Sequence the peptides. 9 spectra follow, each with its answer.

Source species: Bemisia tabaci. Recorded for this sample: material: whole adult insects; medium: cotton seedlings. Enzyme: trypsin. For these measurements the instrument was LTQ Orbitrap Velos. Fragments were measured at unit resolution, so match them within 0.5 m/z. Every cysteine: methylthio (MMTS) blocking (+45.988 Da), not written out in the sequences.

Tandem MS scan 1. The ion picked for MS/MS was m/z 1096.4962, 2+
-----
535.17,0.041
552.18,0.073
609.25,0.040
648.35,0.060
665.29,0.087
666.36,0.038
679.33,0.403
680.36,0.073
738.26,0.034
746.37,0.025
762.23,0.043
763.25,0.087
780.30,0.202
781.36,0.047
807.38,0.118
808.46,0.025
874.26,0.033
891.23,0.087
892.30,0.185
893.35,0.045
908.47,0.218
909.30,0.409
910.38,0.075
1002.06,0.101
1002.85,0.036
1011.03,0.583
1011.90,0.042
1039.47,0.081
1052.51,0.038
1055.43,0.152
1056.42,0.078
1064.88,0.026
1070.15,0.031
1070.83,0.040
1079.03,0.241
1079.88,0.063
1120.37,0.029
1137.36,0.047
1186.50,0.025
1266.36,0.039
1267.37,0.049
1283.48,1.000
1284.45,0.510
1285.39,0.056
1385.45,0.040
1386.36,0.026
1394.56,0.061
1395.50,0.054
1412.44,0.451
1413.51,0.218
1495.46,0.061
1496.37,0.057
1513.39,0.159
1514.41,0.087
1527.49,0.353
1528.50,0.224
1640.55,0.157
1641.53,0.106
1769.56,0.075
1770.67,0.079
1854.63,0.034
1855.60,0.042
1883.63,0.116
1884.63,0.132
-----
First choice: NGHNEIDEPMFTQPLMYR (confidence 99%)
Chemical formula: C95H142N26O30S2
Explained intensity: 85%
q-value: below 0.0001
Organism: Bemisia tabaci
Precursor neutral mass: 2190.978 Da
Fragment ions:
-----
535.17,0.041 b5-NH3
552.18,0.073 b5
609.25,0.040 unassigned
648.35,0.060 b6-NH3
665.29,0.087 b6
666.36,0.038 b6 iso1
679.33,0.403 y5
680.36,0.073 y5 iso1
738.26,0.034 unassigned
746.37,0.025 unassigned
762.23,0.043 b7-H2O
763.25,0.087 b7-NH3
780.30,0.202 b7
781.36,0.047 b7 iso1
807.38,0.118 y6
808.46,0.025 y6 iso1
874.26,0.033 unassigned
891.23,0.087 b8-H2O
892.30,0.185 b8-NH3
893.35,0.045 b8-NH3 iso1
908.47,0.218 y7
909.30,0.409 b8
910.38,0.075 b8 iso1
1002.06,0.101 y16-H2O^2+
1002.85,0.036 unassigned
1011.03,0.583 y16^2+
1011.90,0.042 unassigned
1039.47,0.081 y17^2+
1052.51,0.038 unassigned
1055.43,0.152 y8
1056.42,0.078 y8 iso1
1064.88,0.026 unassigned
1070.15,0.031 unassigned
1070.83,0.040 unassigned
1079.03,0.241 unassigned
1079.88,0.063 unassigned
1120.37,0.029 b10-NH3
1137.36,0.047 b10
1186.50,0.025 y9
1266.36,0.039 b11-H2O
1267.37,0.049 b11-NH3
1283.48,1.000 y10
1284.45,0.510 unassigned
1285.39,0.056 unassigned
1385.45,0.040 b12
1386.36,0.026 b12 iso1
1394.56,0.061 y11-H2O
1395.50,0.054 unassigned
1412.44,0.451 y11
1413.51,0.218 y11 iso1
1495.46,0.061 b13-H2O
1496.37,0.057 b13-H2O iso1
1513.39,0.159 b13
1514.41,0.087 b13 iso1
1527.49,0.353 y12
1528.50,0.224 y12 iso1
1640.55,0.157 y13
1641.53,0.106 y13 iso1
1769.56,0.075 y14
1770.67,0.079 y14 iso1
1854.63,0.034 b16
1855.60,0.042 b16 iso1
1883.63,0.116 y15
1884.63,0.132 y15 iso1
-----

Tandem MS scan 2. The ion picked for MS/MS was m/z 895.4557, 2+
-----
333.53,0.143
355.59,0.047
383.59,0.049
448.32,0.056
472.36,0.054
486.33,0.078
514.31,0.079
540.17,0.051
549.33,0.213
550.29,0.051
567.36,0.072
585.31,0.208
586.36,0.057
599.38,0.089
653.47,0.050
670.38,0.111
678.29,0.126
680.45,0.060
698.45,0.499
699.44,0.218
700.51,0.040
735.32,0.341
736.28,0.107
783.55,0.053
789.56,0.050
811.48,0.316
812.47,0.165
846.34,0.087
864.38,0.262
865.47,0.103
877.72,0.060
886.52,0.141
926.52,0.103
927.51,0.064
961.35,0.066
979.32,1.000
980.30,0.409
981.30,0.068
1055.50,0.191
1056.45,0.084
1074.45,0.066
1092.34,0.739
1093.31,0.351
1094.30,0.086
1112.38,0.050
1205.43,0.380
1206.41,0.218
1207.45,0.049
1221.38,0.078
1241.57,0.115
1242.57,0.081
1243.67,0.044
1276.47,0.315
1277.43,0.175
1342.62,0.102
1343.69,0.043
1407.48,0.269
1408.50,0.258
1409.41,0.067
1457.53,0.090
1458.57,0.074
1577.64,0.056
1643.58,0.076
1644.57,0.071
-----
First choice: VLGIMALIDEGETDWK (confidence 99%)
Chemical formula: C80H128N18O26S
Explained intensity: 90%
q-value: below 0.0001
Organism: Bemisia tabaci
Precursor neutral mass: 1788.897 Da
Fragment ions:
-----
333.53,0.143 unassigned
355.59,0.047 unassigned
383.59,0.049 unassigned
448.32,0.056 y3
472.36,0.054 unassigned
486.33,0.078 a5
514.31,0.079 b5
540.17,0.051 unassigned
549.33,0.213 y4
550.29,0.051 y4 iso1
567.36,0.072 b6-H2O
585.31,0.208 b6
586.36,0.057 b6 iso1
599.38,0.089 unassigned
653.47,0.050 unassigned
670.38,0.111 a7
678.29,0.126 y5
680.45,0.060 b7-H2O
698.45,0.499 b7
699.44,0.218 b7 iso1
700.51,0.040 unassigned
735.32,0.341 y6
736.28,0.107 y6 iso1
783.55,0.053 a8
789.56,0.050 y14^2+
811.48,0.316 b8
812.47,0.165 b8 iso1
846.34,0.087 y7-H2O or y15^2+
864.38,0.262 y7
865.47,0.103 y7 iso1
877.72,0.060 unassigned
886.52,0.141 p-H2O^2+
926.52,0.103 b9
927.51,0.064 b9 iso1
961.35,0.066 y8-H2O
979.32,1.000 y8
980.30,0.409 y8 iso1
981.30,0.068 unassigned
1055.50,0.191 b10
1056.45,0.084 b10 iso1
1074.45,0.066 y9-H2O
1092.34,0.739 y9
1093.31,0.351 y9 iso1
1094.30,0.086 unassigned
1112.38,0.050 b11
1205.43,0.380 y10
1206.41,0.218 y10 iso1
1207.45,0.049 unassigned
1221.38,0.078 unassigned
1241.57,0.115 b12
1242.57,0.081 b12 iso1
1243.67,0.044 unassigned
1276.47,0.315 y11
1277.43,0.175 y11 iso1
1342.62,0.102 b13
1343.69,0.043 b13 iso1
1407.48,0.269 y12
1408.50,0.258 y12 iso1
1409.41,0.067 unassigned
1457.53,0.090 b14
1458.57,0.074 b14 iso1
1577.64,0.056 y14
1643.58,0.076 b15
1644.57,0.071 b15 iso1
-----

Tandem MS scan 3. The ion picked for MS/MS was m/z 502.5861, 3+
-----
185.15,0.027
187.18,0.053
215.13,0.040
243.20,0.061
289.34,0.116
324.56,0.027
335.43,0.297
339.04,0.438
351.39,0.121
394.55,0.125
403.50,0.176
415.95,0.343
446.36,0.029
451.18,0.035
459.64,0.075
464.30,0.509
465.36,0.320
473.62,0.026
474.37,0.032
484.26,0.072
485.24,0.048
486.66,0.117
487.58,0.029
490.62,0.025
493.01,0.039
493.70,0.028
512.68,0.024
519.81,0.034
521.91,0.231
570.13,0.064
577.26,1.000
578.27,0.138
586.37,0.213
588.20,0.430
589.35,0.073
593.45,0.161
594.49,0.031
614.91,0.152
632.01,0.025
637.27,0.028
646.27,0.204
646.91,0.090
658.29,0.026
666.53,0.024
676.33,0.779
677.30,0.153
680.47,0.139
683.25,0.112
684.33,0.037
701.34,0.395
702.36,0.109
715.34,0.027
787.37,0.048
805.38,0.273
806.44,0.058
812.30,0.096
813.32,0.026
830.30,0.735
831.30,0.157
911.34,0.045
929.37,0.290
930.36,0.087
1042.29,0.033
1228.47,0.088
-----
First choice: TLEDELEVIEGMK (confidence 99%)
Chemical formula: C64H108N14O25S
Explained intensity: 82%
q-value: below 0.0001
Organism: Bemisia tabaci
Precursor neutral mass: 1504.736 Da
Fragment ions:
-----
185.15,0.027 unassigned
187.18,0.053 a2
215.13,0.040 b2
243.20,0.061 unassigned
289.34,0.116 y5^2+
324.56,0.027 unassigned
335.43,0.297 unassigned
339.04,0.438 y6^2+
351.39,0.121 b6^2+
394.55,0.125 unassigned
403.50,0.176 y7^2+
415.95,0.343 b7^2+
446.36,0.029 unassigned
451.18,0.035 unassigned
459.64,0.075 y8^2+
464.30,0.509 y4
465.36,0.320 unassigned
473.62,0.026 unassigned
474.37,0.032 unassigned
484.26,0.072 unassigned
485.24,0.048 unassigned
486.66,0.117 unassigned
487.58,0.029 unassigned
490.62,0.025 unassigned
493.01,0.039 unassigned
493.70,0.028 unassigned
512.68,0.024 b9-H2O^2+
519.81,0.034 unassigned
521.91,0.231 b9^2+
570.13,0.064 b5-H2O
577.26,1.000 y5
578.27,0.138 y5 iso1
586.37,0.213 b10^2+
588.20,0.430 b5
589.35,0.073 b5 iso1
593.45,0.161 unassigned
594.49,0.031 unassigned
614.91,0.152 b11^2+
632.01,0.025 unassigned
637.27,0.028 y11-H2O^2+
646.27,0.204 y11^2+
646.91,0.090 unassigned
658.29,0.026 y6-H2O
666.53,0.024 unassigned
676.33,0.779 y6
677.30,0.153 y6 iso1
680.47,0.139 b12^2+
683.25,0.112 b6-H2O
684.33,0.037 b6-H2O iso1
701.34,0.395 b6
702.36,0.109 b6 iso1
715.34,0.027 unassigned
787.37,0.048 y7-H2O
805.38,0.273 y7
806.44,0.058 y7 iso1
812.30,0.096 b7-H2O
813.32,0.026 b7-H2O iso1
830.30,0.735 b7
831.30,0.157 b7 iso1
911.34,0.045 unassigned
929.37,0.290 b8
930.36,0.087 b8 iso1
1042.29,0.033 unassigned
1228.47,0.088 b11
-----

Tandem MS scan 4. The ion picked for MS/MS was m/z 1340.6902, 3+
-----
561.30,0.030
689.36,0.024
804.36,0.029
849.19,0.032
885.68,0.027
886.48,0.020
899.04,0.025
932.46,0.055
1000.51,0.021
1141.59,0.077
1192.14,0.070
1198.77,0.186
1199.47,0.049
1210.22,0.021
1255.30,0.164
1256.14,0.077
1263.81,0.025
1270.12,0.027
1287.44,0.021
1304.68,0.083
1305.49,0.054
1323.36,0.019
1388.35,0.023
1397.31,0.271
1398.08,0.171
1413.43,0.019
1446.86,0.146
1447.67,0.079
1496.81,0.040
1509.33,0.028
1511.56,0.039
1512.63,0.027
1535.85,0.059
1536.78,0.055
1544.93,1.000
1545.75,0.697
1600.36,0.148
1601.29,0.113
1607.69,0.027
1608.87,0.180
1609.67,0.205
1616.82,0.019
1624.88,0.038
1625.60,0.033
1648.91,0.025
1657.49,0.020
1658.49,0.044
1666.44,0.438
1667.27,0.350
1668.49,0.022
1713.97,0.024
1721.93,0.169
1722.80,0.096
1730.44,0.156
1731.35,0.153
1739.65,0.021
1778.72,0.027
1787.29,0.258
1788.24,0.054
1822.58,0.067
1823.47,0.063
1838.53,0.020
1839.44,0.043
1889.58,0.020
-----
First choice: AAAYALQDQPVVNAVIDENEIVYRDYVDISVAVATPK (confidence 90%)
Chemical formula: C180H283N45O59
Explained intensity: 52%
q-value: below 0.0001
Organism: Bemisia tabaci
Precursor neutral mass: 4019.049 Da
Fragment ions:
-----
561.30,0.030 b6
689.36,0.024 b7
804.36,0.029 b8
849.19,0.032 y15^2+
885.68,0.027 y9
886.48,0.020 unassigned
899.04,0.025 unassigned
932.46,0.055 b9
1000.51,0.021 y10
1141.59,0.077 unassigned
1192.14,0.070 unassigned
1198.77,0.186 y21^2+
1199.47,0.049 unassigned
1210.22,0.021 unassigned
1255.30,0.164 y22^2+
1256.14,0.077 unassigned
1263.81,0.025 unassigned
1270.12,0.027 unassigned
1287.44,0.021 unassigned
1304.68,0.083 y23^2+
1305.49,0.054 unassigned
1323.36,0.019 unassigned
1388.35,0.023 y25-H2O^2+
1397.31,0.271 y25^2+
1398.08,0.171 unassigned
1413.43,0.019 unassigned
1446.86,0.146 y26^2+
1447.67,0.079 unassigned
1496.81,0.040 unassigned
1509.33,0.028 unassigned
1511.56,0.039 unassigned
1512.63,0.027 unassigned
1535.85,0.059 y28-H2O^2+
1536.78,0.055 unassigned
1544.93,1.000 y28^2+
1545.75,0.697 unassigned
1600.36,0.148 unassigned
1601.29,0.113 unassigned
1607.69,0.027 unassigned
1608.87,0.180 y29^2+
1609.67,0.205 unassigned
1616.82,0.019 unassigned
1624.88,0.038 unassigned
1625.60,0.033 unassigned
1648.91,0.025 unassigned
1657.49,0.020 y30-H2O^2+
1658.49,0.044 unassigned
1666.44,0.438 y30^2+
1667.27,0.350 unassigned
1668.49,0.022 unassigned
1713.97,0.024 unassigned
1721.93,0.169 b17-H2O or y31-NH3^2+
1722.80,0.096 unassigned
1730.44,0.156 y31^2+
1731.35,0.153 unassigned
1739.65,0.021 unassigned
1778.72,0.027 unassigned
1787.29,0.258 y32^2+
1788.24,0.054 unassigned
1822.58,0.067 y33^2+
1823.47,0.063 unassigned
1838.53,0.020 b34^2+
1839.44,0.043 unassigned
1889.58,0.020 unassigned
-----

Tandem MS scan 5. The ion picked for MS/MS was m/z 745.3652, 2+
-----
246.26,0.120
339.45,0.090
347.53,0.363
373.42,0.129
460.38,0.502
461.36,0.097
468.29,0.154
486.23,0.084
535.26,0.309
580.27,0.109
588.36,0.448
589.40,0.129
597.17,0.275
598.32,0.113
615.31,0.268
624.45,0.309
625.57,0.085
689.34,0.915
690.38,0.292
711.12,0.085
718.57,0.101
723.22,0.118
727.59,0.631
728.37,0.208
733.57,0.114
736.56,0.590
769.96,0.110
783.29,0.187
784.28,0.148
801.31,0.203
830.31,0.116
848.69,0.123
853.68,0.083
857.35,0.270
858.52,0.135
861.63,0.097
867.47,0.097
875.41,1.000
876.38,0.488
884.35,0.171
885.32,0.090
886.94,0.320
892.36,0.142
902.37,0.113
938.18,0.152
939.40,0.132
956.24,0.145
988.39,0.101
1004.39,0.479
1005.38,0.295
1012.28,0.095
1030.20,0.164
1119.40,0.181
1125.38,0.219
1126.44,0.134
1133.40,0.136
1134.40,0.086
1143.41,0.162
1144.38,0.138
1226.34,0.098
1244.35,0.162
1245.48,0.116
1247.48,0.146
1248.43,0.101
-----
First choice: EINEEWTQLTAR (confidence 99%)
Chemical formula: C64H100N18O23
Explained intensity: 62%
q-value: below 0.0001
Organism: Bemisia tabaci
Precursor neutral mass: 1488.716 Da
Fragment ions:
-----
246.26,0.120 y2
339.45,0.090 unassigned
347.53,0.363 unassigned
373.42,0.129 unassigned
460.38,0.502 y4
461.36,0.097 y4 iso1
468.29,0.154 b4-H2O
486.23,0.084 b4
535.26,0.309 unassigned
580.27,0.109 unassigned
588.36,0.448 y5
589.40,0.129 y5 iso1
597.17,0.275 b5-H2O
598.32,0.113 unassigned
615.31,0.268 b5
624.45,0.309 y10^2+
625.57,0.085 unassigned
689.34,0.915 y6
690.38,0.292 y6 iso1
711.12,0.085 unassigned
718.57,0.101 unassigned
723.22,0.118 unassigned
727.59,0.631 unassigned
728.37,0.208 unassigned
733.57,0.114 unassigned
736.56,0.590 p-H2O^2+
769.96,0.110 unassigned
783.29,0.187 b6-H2O
784.28,0.148 unassigned
801.31,0.203 b6
830.31,0.116 unassigned
848.69,0.123 unassigned
853.68,0.083 unassigned
857.35,0.270 unassigned
858.52,0.135 unassigned
861.63,0.097 unassigned
867.47,0.097 unassigned
875.41,1.000 y7
876.38,0.488 y7 iso1
884.35,0.171 b7-H2O
885.32,0.090 unassigned
886.94,0.320 unassigned
892.36,0.142 unassigned
902.37,0.113 b7
938.18,0.152 unassigned
939.40,0.132 unassigned
956.24,0.145 unassigned
988.39,0.101 unassigned
1004.39,0.479 y8
1005.38,0.295 y8 iso1
1012.28,0.095 b8-H2O
1030.20,0.164 unassigned
1119.40,0.181 unassigned
1125.38,0.219 b9-H2O
1126.44,0.134 unassigned
1133.40,0.136 y9
1134.40,0.086 y9 iso1
1143.41,0.162 b9
1144.38,0.138 b9 iso1
1226.34,0.098 unassigned
1244.35,0.162 b10
1245.48,0.116 b10 iso1
1247.48,0.146 y10
1248.43,0.101 y10 iso1
-----

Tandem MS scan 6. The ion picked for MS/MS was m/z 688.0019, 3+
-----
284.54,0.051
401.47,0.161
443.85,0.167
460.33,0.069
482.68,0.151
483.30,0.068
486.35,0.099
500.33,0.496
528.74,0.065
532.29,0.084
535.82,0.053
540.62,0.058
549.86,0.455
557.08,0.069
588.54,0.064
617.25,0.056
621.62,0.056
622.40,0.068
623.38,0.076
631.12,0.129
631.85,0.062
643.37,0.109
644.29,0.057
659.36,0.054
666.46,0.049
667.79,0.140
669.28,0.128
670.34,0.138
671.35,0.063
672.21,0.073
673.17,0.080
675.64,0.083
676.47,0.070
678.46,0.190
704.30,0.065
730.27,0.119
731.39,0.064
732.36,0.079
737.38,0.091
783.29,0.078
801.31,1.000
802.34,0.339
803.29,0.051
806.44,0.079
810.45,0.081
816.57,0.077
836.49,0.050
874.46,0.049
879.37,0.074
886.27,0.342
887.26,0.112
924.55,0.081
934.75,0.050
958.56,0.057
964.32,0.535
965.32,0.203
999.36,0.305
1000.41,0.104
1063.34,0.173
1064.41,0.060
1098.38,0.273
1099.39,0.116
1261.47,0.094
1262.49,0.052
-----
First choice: RPEPSVACIVYPFTGDHK (confidence 99%)
Chemical formula: C92H140N24O26S2
Explained intensity: 64%
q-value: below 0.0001
Organism: Bemisia tabaci
Precursor neutral mass: 2060.984 Da
Fragment ions:
-----
284.54,0.051 unassigned
401.47,0.161 unassigned
443.85,0.167 b8^2+
460.33,0.069 unassigned
482.68,0.151 y8^2+
483.30,0.068 unassigned
486.35,0.099 unassigned
500.33,0.496 b9^2+
528.74,0.065 unassigned
532.29,0.084 y9^2+
535.82,0.053 unassigned
540.62,0.058 b10-H2O^2+
549.86,0.455 b10^2+
557.08,0.069 y5
588.54,0.064 unassigned
617.25,0.056 unassigned
621.62,0.056 unassigned
622.40,0.068 unassigned
623.38,0.076 unassigned
631.12,0.129 b11^2+
631.85,0.062 unassigned
643.37,0.109 unassigned
644.29,0.057 unassigned
659.36,0.054 unassigned
666.46,0.049 unassigned
667.79,0.140 unassigned
669.28,0.128 unassigned
670.34,0.138 unassigned
671.35,0.063 unassigned
672.21,0.073 unassigned
673.17,0.080 unassigned
675.64,0.083 unassigned
676.47,0.070 unassigned
678.46,0.190 unassigned
704.30,0.065 y6
730.27,0.119 unassigned
731.39,0.064 unassigned
732.36,0.079 unassigned
737.38,0.091 b7
783.29,0.078 unassigned
801.31,1.000 y7
802.34,0.339 y7 iso1
803.29,0.051 unassigned
806.44,0.079 unassigned
810.45,0.081 unassigned
816.57,0.077 unassigned
836.49,0.050 unassigned
874.46,0.049 unassigned
879.37,0.074 unassigned
886.27,0.342 b8
887.26,0.112 b8 iso1
924.55,0.081 unassigned
934.75,0.050 unassigned
958.56,0.057 b17^2+
964.32,0.535 y8
965.32,0.203 y8 iso1
999.36,0.305 b9
1000.41,0.104 b9 iso1
1063.34,0.173 y9
1064.41,0.060 y9 iso1
1098.38,0.273 b10
1099.39,0.116 b10 iso1
1261.47,0.094 b11
1262.49,0.052 b11 iso1
-----

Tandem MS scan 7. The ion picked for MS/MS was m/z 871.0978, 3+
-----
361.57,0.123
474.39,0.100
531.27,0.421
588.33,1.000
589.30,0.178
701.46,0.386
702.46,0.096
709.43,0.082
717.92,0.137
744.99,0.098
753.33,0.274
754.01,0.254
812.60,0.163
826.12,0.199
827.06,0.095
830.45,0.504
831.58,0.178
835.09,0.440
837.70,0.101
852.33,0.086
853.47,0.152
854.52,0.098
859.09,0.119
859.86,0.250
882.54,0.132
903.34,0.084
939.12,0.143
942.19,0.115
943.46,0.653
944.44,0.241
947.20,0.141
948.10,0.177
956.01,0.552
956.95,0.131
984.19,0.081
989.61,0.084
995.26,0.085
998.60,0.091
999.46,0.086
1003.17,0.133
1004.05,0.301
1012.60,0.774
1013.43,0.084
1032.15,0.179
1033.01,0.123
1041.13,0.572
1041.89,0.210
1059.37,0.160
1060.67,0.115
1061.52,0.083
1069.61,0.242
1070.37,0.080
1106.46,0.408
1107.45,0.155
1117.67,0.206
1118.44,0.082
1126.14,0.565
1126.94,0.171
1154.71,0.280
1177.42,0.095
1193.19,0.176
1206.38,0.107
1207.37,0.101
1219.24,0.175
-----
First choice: LLDEEMKEAFNNAYLELGGLGER (confidence 99%)
Chemical formula: C114H179N29O39S
Explained intensity: 64%
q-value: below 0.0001
Organism: Bemisia tabaci
Precursor neutral mass: 2610.272 Da
Fragment ions:
-----
361.57,0.123 unassigned
474.39,0.100 y4
531.27,0.421 y5
588.33,1.000 y6
589.30,0.178 unassigned
701.46,0.386 y7
702.46,0.096 y7 iso1
709.43,0.082 unassigned
717.92,0.137 b12^2+
744.99,0.098 unassigned
753.33,0.274 b13^2+
754.01,0.254 unassigned
812.60,0.163 y15^2+
826.12,0.199 unassigned
827.06,0.095 unassigned
830.45,0.504 y8
831.58,0.178 y8 iso1
835.09,0.440 b14^2+
837.70,0.101 unassigned
852.33,0.086 unassigned
853.47,0.152 unassigned
854.52,0.098 unassigned
859.09,0.119 unassigned
859.86,0.250 unassigned
882.54,0.132 b15-H2O^2+
903.34,0.084 unassigned
939.12,0.143 unassigned
942.19,0.115 unassigned
943.46,0.653 y9
944.44,0.241 y9 iso1
947.20,0.141 unassigned
948.10,0.177 unassigned
956.01,0.552 b16^2+
956.95,0.131 unassigned
984.19,0.081 unassigned
989.61,0.084 unassigned
995.26,0.085 unassigned
998.60,0.091 unassigned
999.46,0.086 unassigned
1003.17,0.133 unassigned
1004.05,0.301 unassigned
1012.60,0.774 b17^2+
1013.43,0.084 unassigned
1032.15,0.179 b18-H2O^2+
1033.01,0.123 unassigned
1041.13,0.572 b18^2+
1041.89,0.210 unassigned
1059.37,0.160 b9
1060.67,0.115 unassigned
1061.52,0.083 unassigned
1069.61,0.242 b19^2+
1070.37,0.080 unassigned
1106.46,0.408 y10
1107.45,0.155 y10 iso1
1117.67,0.206 unassigned
1118.44,0.082 unassigned
1126.14,0.565 b20^2+
1126.94,0.171 unassigned
1154.71,0.280 b21^2+
1177.42,0.095 unassigned
1193.19,0.176 y21^2+
1206.38,0.107 unassigned
1207.37,0.101 unassigned
1219.24,0.175 b22^2+
-----

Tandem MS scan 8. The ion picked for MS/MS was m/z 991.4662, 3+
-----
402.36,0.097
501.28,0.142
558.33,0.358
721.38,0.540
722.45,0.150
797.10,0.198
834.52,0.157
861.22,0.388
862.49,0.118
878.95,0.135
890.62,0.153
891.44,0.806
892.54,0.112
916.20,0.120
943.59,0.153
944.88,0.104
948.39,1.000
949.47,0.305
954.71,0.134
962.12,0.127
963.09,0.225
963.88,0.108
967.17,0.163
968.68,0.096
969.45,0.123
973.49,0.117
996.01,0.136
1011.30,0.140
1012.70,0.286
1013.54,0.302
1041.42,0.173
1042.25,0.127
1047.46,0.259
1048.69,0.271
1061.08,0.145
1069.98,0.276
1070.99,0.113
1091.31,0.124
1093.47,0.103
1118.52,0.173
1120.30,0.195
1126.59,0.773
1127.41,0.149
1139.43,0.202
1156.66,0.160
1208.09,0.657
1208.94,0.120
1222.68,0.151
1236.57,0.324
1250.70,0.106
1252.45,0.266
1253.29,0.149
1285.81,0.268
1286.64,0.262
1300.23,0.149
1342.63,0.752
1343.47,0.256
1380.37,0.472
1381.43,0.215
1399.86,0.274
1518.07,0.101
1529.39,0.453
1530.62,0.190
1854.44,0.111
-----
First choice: LMEPVYQCEIQCPEVAVGGIYGVLNR (confidence 99%)
Chemical formula: C129H206N32O38S5
Explained intensity: 66%
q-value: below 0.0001
Organism: Bemisia tabaci
Precursor neutral mass: 2971.377 Da
Fragment ions:
-----
402.36,0.097 y3
501.28,0.142 y4
558.33,0.358 y5
721.38,0.540 y6
722.45,0.150 unassigned
797.10,0.198 y15^2+
834.52,0.157 y7
861.22,0.388 b7 or y16^2+
862.49,0.118 unassigned
878.95,0.135 unassigned
890.62,0.153 unassigned
891.44,0.806 y8
892.54,0.112 y8 iso1
916.20,0.120 unassigned
943.59,0.153 unassigned
944.88,0.104 unassigned
948.39,1.000 y9
949.47,0.305 y9 iso1
954.71,0.134 unassigned
962.12,0.127 unassigned
963.09,0.225 unassigned
963.88,0.108 unassigned
967.17,0.163 unassigned
968.68,0.096 unassigned
969.45,0.123 unassigned
973.49,0.117 unassigned
996.01,0.136 unassigned
1011.30,0.140 unassigned
1012.70,0.286 b17^2+
1013.54,0.302 unassigned
1041.42,0.173 b18^2+
1042.25,0.127 unassigned
1047.46,0.259 y10
1048.69,0.271 unassigned
1061.08,0.145 b19-H2O^2+
1069.98,0.276 b19^2+
1070.99,0.113 unassigned
1091.31,0.124 unassigned
1093.47,0.103 unassigned
1118.52,0.173 y11
1120.30,0.195 y20^2+
1126.59,0.773 b20^2+
1127.41,0.149 unassigned
1139.43,0.202 b9
1156.66,0.160 unassigned
1208.09,0.657 b21^2+
1208.94,0.120 unassigned
1222.68,0.151 unassigned
1236.57,0.324 b22^2+
1250.70,0.106 unassigned
1252.45,0.266 b10
1253.29,0.149 b10 iso1
1285.81,0.268 unassigned
1286.64,0.262 unassigned
1300.23,0.149 y23^2+
1342.63,0.752 b24^2+
1343.47,0.256 unassigned
1380.37,0.472 b11
1381.43,0.215 b11 iso1
1399.86,0.274 b25^2+
1518.07,0.101 unassigned
1529.39,0.453 b12
1530.62,0.190 unassigned
1854.44,0.111 unassigned
-----

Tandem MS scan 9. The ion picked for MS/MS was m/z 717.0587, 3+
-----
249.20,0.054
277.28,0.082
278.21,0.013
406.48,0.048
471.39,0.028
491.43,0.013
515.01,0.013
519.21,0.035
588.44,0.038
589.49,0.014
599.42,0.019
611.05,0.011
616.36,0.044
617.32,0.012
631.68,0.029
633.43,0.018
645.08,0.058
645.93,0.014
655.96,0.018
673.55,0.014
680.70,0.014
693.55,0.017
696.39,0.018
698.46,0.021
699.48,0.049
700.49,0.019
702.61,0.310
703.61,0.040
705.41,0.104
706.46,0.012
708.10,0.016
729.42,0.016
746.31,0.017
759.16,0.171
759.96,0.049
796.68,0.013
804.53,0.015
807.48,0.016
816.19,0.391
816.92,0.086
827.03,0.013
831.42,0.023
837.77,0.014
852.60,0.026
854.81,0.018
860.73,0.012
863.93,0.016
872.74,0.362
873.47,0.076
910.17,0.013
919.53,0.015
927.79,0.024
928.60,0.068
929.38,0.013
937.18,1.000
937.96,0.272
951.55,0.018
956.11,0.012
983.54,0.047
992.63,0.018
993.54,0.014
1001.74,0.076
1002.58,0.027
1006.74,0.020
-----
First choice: FEELNLDLFQSTLKPVQK (confidence 99%)
Chemical formula: C99H157N23O30
Explained intensity: 63%
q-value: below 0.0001
Precursor neutral mass: 2148.154 Da
Fragment ions:
-----
249.20,0.054 a2
277.28,0.082 b2
278.21,0.013 unassigned
406.48,0.048 unassigned
471.39,0.028 y4
491.43,0.013 unassigned
515.01,0.013 unassigned
519.21,0.035 b4
588.44,0.038 y10^2+
589.49,0.014 unassigned
599.42,0.019 unassigned
611.05,0.011 unassigned
616.36,0.044 unassigned
617.32,0.012 unassigned
631.68,0.029 unassigned
633.43,0.018 unassigned
645.08,0.058 y11^2+
645.93,0.014 unassigned
655.96,0.018 unassigned
673.55,0.014 unassigned
680.70,0.014 unassigned
693.55,0.017 unassigned
696.39,0.018 unassigned
698.46,0.021 unassigned
699.48,0.049 unassigned
700.49,0.019 unassigned
702.61,0.310 y12^2+
703.61,0.040 unassigned
705.41,0.104 unassigned
706.46,0.012 unassigned
708.10,0.016 unassigned
729.42,0.016 unassigned
746.31,0.017 unassigned
759.16,0.171 y13^2+
759.96,0.049 unassigned
796.68,0.013 unassigned
804.53,0.015 unassigned
807.48,0.016 unassigned
816.19,0.391 y14^2+
816.92,0.086 unassigned
827.03,0.013 unassigned
831.42,0.023 unassigned
837.77,0.014 unassigned
852.60,0.026 unassigned
854.81,0.018 unassigned
860.73,0.012 unassigned
863.93,0.016 unassigned
872.74,0.362 y15^2+
873.47,0.076 unassigned
910.17,0.013 unassigned
919.53,0.015 unassigned
927.79,0.024 unassigned
928.60,0.068 unassigned
929.38,0.013 unassigned
937.18,1.000 y16^2+
937.96,0.272 unassigned
951.55,0.018 unassigned
956.11,0.012 unassigned
983.54,0.047 unassigned
992.63,0.018 unassigned
993.54,0.014 unassigned
1001.74,0.076 y17^2+
1002.58,0.027 unassigned
1006.74,0.020 unassigned
-----